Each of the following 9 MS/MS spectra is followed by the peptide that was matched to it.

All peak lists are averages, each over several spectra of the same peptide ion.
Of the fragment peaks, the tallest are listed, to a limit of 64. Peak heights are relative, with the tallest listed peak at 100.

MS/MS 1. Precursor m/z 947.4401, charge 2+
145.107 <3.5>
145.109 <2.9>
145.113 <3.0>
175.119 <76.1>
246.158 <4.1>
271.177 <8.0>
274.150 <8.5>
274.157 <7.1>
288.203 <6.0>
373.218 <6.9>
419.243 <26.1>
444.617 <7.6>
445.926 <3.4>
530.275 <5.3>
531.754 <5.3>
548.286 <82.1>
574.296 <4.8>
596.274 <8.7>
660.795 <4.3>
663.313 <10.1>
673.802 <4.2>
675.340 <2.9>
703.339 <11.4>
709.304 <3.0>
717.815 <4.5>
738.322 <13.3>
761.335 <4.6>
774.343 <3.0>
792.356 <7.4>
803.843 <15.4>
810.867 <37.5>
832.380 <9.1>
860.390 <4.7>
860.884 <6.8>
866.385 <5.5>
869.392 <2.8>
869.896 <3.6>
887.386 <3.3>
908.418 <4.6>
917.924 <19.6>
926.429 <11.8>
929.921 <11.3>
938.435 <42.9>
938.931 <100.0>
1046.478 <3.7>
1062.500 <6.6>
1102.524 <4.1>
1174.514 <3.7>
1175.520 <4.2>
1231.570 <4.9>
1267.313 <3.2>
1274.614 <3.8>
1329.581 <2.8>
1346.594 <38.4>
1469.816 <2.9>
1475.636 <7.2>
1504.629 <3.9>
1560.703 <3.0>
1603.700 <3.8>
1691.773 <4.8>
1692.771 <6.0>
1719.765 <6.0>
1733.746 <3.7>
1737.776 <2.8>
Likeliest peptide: [iTRAQ4plex]-EVSNEENREDEMIR (99%)
Molecular formula: C72[13C]3H124N23[15N]O31S | Order not shown by the fragments: N7-R8
Fragment ions: 938.931 = parent-NH3^2, 548.286 = y4, 175.119 = y1, 938.435 = parent-H2O^2, 1346.594 = b10, 810.867 = y13^2, 419.243 = y3, 803.843 = b12^2, 738.322 = b11^2, 703.339 = b5, 663.313 = y5, 832.380 = b6, 596.274 = y9^2, 274.150 = b1, 271.177 = y2-NH3, 792.356 = y6, 1475.636 = b11, 373.218 = b2, 860.884 = b13^2 iso1, 1062.500 = y8, 288.203 = y2, 1719.765 = b13, 1692.771 = a13 iso1, 530.275 = y4-H2O, 531.754 = y8^2, 1231.570 = b9, 574.296 = b4, 1691.773 = a13, 860.390 = b13^2, 761.335 = y12^2, 717.815 = y11^2, 660.795 = y10^2, 1175.520 = y9-NH3 iso1, 673.802 = b10^2, 246.158 = a1, 1102.524 = b8, 1504.629 = y12-NH3, 1603.700 = y13-NH3, 1174.514 = y9-NH3, 709.304 = y11-NH3^2, 774.343 = y6-H2O, 675.340 = a5, 145.109 = tag ion

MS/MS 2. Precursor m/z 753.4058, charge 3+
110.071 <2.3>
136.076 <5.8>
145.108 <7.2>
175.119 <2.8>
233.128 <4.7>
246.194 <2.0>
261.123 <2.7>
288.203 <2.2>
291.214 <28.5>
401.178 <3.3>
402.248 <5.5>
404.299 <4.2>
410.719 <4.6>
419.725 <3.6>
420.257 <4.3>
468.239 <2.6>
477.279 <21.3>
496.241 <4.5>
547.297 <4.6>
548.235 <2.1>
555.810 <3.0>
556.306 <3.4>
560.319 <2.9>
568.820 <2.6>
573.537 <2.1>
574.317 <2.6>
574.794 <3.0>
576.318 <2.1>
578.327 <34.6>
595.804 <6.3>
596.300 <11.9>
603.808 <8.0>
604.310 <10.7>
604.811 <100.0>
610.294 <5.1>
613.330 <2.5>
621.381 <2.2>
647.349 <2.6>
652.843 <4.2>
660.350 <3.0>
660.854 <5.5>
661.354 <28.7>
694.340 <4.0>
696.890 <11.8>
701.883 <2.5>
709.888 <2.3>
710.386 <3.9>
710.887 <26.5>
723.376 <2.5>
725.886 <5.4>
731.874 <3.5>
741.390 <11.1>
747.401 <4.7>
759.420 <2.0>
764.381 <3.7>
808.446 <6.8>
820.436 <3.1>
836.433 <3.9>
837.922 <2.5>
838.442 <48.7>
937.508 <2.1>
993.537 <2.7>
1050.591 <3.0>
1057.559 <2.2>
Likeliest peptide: [iTRAQ4plex]-EFK[iTRAQ4plex]DREDLVPYTGEK[iTRAQ4plex] (99%)
Molecular formula: C93[13C]9H160N23[15N]3O31 | Order not shown by the fragments: E1-F2, K3-D4, R5-E6
Fragment ions: 604.811 = b7^2, 838.442 = y6, 578.327 = y4, 661.354 = b8^2, 291.214 = y1, 710.887 = b9^2, 477.279 = y3, 596.300 = b7-NH3^2, 741.390 = y5, 145.108 = tag ion, 808.446 = b4, 595.804 = b7-H2O^2, 136.076 = Y immonium, 402.248 = y2-H2O, 725.886 = y11^2, 747.401 = parent-H2O^3, 233.128 = int(PY-CO), 547.297 = b6^2, 410.719 = y6-H2O^2, 420.257 = y2, 652.843 = b8-NH3^2, 419.725 = y6^2, 401.178 = int(DRE), 820.436 = y6-H2O, 1050.591 = y8, 560.319 = y4-H2O, 261.123 = int(PY), 613.330 = y13^3, 701.883 = b9-H2O^2, 723.376 = y5-H2O, 937.508 = y7, 548.235 = int(PYTGE), 759.420 = b10^2

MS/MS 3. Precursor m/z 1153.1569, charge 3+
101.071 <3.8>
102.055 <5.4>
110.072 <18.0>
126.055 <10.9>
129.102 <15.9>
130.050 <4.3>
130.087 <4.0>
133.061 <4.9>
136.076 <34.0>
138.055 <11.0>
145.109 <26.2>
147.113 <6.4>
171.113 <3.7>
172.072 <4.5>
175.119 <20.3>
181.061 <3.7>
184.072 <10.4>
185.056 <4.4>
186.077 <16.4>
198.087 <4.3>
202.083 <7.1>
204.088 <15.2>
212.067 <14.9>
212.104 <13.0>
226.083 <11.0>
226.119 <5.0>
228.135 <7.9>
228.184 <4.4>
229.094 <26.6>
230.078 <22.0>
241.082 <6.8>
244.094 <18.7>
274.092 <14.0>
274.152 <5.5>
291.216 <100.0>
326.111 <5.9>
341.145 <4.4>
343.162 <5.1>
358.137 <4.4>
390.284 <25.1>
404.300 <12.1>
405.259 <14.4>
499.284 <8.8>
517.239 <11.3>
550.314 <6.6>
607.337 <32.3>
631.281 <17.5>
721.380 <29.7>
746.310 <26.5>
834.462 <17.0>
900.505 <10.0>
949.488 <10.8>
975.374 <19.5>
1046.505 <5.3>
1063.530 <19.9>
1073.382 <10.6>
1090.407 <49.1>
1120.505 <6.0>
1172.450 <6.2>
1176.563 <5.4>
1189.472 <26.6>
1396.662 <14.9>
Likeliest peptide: [iTRAQ4plex]-ENENDNDDVNTGNNNEEGFENDLNGC[Carbamidomethyl]VK[iTRAQ4plex] (99%)
Molecular formula: C131[13C]6H209N41[15N]2O60S | Order not shown by the fragments: N2-E3, N6-D7, N10-E17, G18-E20
Fragment ions: 291.216 = y1, 1090.407 = b8, 607.337 = y4, 721.380 = y5, 229.094 = int(NN), 1189.472 = b9, 746.310 = b5, 145.109 = tag ion, 390.284 = y2, 230.078 = int(ND), 1063.530 = y8, 975.374 = b7, 244.094 = int(NE), 631.281 = b4, 834.462 = y6, 1396.662 = y11, 517.239 = b3, 226.083 = int(NE-H2O), 949.488 = y7, 1073.382 = b8-NH3, 228.135 = int(LN), 202.083 = int(ND-CO), 550.314 = y3, 1172.450 = b9-NH3, 274.152 = b1, 102.055 = E immonium, 1046.505 = y8-NH3, 343.162 = int(NDL), 172.072 = int(GN), 358.137 = int(NEN)

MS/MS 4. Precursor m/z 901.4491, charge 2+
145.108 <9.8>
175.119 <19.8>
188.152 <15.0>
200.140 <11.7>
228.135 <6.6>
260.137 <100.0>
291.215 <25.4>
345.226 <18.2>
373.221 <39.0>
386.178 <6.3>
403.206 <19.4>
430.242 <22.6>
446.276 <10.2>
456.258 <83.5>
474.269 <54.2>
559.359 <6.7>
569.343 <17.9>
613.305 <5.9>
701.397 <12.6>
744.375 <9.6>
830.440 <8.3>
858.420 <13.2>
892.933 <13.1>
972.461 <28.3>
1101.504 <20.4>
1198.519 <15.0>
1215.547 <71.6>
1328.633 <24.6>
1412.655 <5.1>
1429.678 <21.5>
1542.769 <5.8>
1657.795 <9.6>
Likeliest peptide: [iTRAQ4plex]-DITINENNNNINNR (99%)
Molecular formula: C69[13C]3H120N25[15N]O28 | Order not shown by the fragments: N9-I11
Fragment ions: 260.137 = b1, 456.258 = b3-H2O, 1215.547 = y10, 474.269 = b3, 373.221 = b2, 972.461 = y8, 1328.633 = y11, 1429.678 = y12, 1101.504 = y9, 175.119 = y1, 403.206 = y3, 345.226 = a2, 569.343 = b4-H2O, 1198.519 = y10-NH3, 858.420 = y7, 892.933 = parent-NH3^2, 701.397 = b5, 200.140 = int(IN-CO), 446.276 = a3, 145.108 = tag ion, 744.375 = y6, 830.440 = b6, 228.135 = int(IN), 386.178 = y3-NH3, 613.305 = y5-NH3, 1542.769 = y13, 1412.655 = y12-NH3

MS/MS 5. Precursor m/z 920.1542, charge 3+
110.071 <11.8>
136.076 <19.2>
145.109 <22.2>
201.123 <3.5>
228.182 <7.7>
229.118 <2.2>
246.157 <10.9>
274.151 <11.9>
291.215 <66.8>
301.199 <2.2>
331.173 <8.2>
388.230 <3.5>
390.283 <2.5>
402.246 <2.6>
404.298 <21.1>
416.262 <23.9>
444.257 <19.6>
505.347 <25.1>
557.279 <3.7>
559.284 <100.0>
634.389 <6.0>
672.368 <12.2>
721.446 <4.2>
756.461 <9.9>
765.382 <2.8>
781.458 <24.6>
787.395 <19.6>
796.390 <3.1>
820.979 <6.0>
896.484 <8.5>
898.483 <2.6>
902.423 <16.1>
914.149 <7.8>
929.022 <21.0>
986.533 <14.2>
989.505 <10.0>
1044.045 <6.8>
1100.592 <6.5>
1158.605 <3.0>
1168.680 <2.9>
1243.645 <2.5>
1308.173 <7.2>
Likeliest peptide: [iTRAQ4plex]-EGLDIDDSEEAK[iTRAQ4plex]K[iTRAQ4plex]DFETLK[iTRAQ4plex] (99%)
Molecular formula: C109[13C]12H196N26[15N]4O42 | Order not shown by the fragments: S8-E9, A11-K12
Fragment ions: 559.284 = b4, 291.215 = y1, 505.347 = y3, 781.458 = y5, 416.262 = a3, 145.109 = tag ion, 404.298 = y2, 929.022 = y12^2, 787.395 = b6, 444.257 = b3, 902.423 = b7, 986.533 = y13^2, 672.368 = b5, 274.151 = b1, 246.157 = a1, 989.505 = b14^2, 756.461 = y9^2, 896.484 = y6, 331.173 = b2, 914.149 = parent-H2O^3, 1044.045 = y14^2, 1100.592 = y15^2, 634.389 = y4, 820.979 = y10^2, 388.230 = int(K[iTRAQ4plex]D), 201.123 = int(LD-CO), 1168.680 = y7, 229.118 = int(LD)

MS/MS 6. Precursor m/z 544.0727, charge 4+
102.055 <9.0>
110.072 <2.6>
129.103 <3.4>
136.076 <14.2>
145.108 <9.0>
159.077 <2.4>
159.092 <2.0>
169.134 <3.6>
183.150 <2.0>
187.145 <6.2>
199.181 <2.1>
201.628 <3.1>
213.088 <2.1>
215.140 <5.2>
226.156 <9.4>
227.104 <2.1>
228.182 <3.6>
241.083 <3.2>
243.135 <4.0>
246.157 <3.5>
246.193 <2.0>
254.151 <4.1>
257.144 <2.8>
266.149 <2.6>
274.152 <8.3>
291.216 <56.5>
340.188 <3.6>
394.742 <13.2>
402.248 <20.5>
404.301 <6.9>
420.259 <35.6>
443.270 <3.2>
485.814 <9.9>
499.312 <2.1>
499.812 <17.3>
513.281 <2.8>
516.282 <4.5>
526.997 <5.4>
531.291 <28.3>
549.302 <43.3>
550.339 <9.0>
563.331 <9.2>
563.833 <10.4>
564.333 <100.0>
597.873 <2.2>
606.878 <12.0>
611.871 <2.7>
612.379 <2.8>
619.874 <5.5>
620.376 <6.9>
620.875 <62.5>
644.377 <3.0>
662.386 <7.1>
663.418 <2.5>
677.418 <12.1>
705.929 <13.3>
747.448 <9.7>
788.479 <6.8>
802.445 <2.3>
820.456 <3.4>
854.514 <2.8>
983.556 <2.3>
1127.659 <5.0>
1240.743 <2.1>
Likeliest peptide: [iTRAQ4plex]-EIEK[iTRAQ4plex]PLELLGTIEEK[iTRAQ4plex] (99%)
Molecular formula: C90[13C]9H169N20[15N]3O30 | Order not shown by the fragments: I2-E3
Fragment ions: 564.333 = b7^2, 620.875 = b8^2, 291.216 = y1, 549.302 = y3, 420.259 = y2, 531.291 = y3-H2O, 402.248 = y2-H2O, 499.812 = b6^2, 705.929 = b10^2, 394.742 = b4^2, 677.418 = b9^2, 747.448 = b11-H2O^2, 102.055 = E immonium, 145.108 = tag ion, 274.152 = b1, 662.386 = y4, 788.479 = b4, 187.145 = int(TI-CO), 215.140 = int(TI), 1127.659 = b7, 516.282 = b3, 243.135 = int(IE), 340.188 = int(PLE), 246.157 = a1, 820.456 = y6, 443.270 = b5^2, 201.628 = y2-H2O^2, 644.377 = y4-H2O, 612.379 = int(IEK[iTRAQ4plex]P), 611.871 = b8-H2O^2, 266.149 = y3-H2O^2, 159.077 = int(GT), 802.445 = y6-H2O, 1240.743 = b8

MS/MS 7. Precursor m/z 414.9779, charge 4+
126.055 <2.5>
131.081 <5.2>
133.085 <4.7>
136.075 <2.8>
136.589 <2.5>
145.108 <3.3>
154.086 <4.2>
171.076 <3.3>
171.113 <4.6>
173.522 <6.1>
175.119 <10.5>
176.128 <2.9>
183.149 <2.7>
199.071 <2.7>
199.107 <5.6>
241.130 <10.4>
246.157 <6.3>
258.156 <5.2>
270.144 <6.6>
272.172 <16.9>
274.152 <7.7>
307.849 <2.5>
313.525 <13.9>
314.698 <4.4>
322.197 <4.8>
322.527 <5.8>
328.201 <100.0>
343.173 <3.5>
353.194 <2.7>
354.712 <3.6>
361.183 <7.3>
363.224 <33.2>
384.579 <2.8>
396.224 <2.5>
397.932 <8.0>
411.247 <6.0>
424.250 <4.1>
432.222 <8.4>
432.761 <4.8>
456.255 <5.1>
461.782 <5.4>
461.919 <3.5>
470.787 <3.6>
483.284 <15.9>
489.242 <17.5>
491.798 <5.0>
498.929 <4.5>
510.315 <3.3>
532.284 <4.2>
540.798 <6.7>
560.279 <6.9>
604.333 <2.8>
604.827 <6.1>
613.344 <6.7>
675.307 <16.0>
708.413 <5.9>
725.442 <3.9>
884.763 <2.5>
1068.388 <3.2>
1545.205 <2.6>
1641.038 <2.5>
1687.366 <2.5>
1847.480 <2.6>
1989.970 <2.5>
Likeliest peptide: [iTRAQ4plex]-ESAGADTRPTVRPR (99%)
Molecular formula: C65[13C]3H117N24[15N]O23 | Order not shown by the fragments: T7-R8, T10-R12
Fragment ions: 328.201 = y8^3, 363.224 = y6^2, 489.242 = b4, 272.172 = y2, 675.307 = b6, 483.284 = y8-NH3^2, 175.119 = y1, 432.222 = b3, 274.152 = b1, 361.183 = b2, 560.279 = b5, 540.798 = y9-NH3^2, 613.344 = y11^2, 246.157 = a1, 604.827 = y11-NH3^2, 411.247 = y3-NH3, 708.413 = y6-NH3, 199.107 = int(PT), 258.156 = int(TR), 456.255 = int(TRPT), 491.798 = y8^2, 432.761 = y7-NH3^2, 171.113 = int(PT-CO), 314.698 = y5^2, 532.284 = a5, 725.442 = y6, 354.712 = y6-NH3^2, 461.919 = y13^3, 343.173 = b2-H2O, 510.315 = y4-NH3, 145.108 = tag ion, 604.333 = y11-H2O^2, 136.589 = y2^2

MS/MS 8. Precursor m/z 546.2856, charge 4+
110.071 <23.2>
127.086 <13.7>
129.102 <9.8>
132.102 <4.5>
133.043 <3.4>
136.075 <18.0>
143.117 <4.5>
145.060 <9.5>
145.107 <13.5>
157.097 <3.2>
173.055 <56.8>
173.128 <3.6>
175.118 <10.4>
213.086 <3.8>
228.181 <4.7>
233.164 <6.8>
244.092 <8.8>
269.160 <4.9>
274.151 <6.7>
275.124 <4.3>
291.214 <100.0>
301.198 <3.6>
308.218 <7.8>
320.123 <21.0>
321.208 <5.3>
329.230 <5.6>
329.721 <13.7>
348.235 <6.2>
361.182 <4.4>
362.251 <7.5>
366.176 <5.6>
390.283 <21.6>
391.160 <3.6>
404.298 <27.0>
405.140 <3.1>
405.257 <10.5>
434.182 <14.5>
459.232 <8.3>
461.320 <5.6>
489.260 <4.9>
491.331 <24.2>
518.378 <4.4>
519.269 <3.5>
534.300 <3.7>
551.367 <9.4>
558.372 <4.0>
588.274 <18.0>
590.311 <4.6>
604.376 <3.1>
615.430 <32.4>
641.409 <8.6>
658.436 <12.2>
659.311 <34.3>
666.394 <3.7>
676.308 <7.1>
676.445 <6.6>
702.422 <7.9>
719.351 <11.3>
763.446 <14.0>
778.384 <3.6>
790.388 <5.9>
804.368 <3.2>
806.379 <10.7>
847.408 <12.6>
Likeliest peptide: [iTRAQ4plex]-EC[Carbamidomethyl]LEQLDIHHPDFLK[iTRAQ4plex] (99%)
Molecular formula: C92[13C]6H152N24[15N]2O28S | Order not shown by the fragments: L3-E4, L6-H10
Fragment ions: 291.214 = y1, 404.298 = y2, 110.071 = H immonium, 434.182 = b2, 763.446 = y5, 145.107 = tag ion, 551.367 = y3, 676.308 = b4, 274.151 = b1, 366.176 = int(DIH), 666.394 = y4, 133.043 = C(cam) immonium, 804.368 = b5

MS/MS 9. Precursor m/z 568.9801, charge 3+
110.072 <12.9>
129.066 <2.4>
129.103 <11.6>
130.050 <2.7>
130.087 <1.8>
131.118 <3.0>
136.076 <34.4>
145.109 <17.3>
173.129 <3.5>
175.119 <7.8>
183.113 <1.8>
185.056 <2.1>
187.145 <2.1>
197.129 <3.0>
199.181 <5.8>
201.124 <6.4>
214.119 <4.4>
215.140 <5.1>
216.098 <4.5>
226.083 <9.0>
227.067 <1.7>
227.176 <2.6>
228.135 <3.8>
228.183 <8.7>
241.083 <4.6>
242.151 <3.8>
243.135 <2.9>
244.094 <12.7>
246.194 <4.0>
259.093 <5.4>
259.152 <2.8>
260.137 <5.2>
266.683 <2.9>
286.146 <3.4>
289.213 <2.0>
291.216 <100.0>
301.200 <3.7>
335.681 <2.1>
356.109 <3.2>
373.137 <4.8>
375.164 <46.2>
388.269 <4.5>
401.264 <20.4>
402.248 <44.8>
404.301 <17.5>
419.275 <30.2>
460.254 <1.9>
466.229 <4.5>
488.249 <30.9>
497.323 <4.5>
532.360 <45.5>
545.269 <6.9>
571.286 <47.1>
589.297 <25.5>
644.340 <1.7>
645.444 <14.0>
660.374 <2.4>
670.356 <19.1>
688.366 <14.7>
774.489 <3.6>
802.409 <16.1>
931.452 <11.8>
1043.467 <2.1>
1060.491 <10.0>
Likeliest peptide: [iTRAQ4plex]-DDITVNEEILQK[iTRAQ4plex] (99%)
Molecular formula: C68[13C]6H125N17[15N]2O26 | Order not shown by the fragments: none
Fragment ions: 291.216 = y1, 571.286 = b4-H2O, 375.164 = b2, 532.360 = y3, 402.248 = y2-NH3, 488.249 = b3, 419.275 = y2, 589.297 = b4, 401.264 = y2-H2O, 670.356 = b5-H2O, 145.109 = tag ion, 802.409 = b6, 688.366 = b5, 645.444 = y4, 244.094 = int(NE), 931.452 = b7, 1060.491 = b8, 226.083 = int(NE-H2O), 201.124 = int(TV), 199.181 = int(IL-CO), 259.093 = int(EE), 260.137 = b1, 215.140 = int(IT), 373.137 = int(NEE), 241.083 = int(EE-H2O), 216.098 = int(NE-CO), 214.119 = int(VN), 242.151 = int(LQ), 774.489 = y5, 173.129 = int(TV-CO), 197.129 = int(IT-H2O), 266.683 = y3^2, 243.135 = int(EI), 227.176 = int(IL), 660.374 = a5, 187.145 = int(IT-CO), 1043.467 = b8-NH3, 460.254 = a3, 183.113 = int(TV-H2O)

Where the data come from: Species of origin: Plasmodium falciparum. Precursor fragmentation: HCD.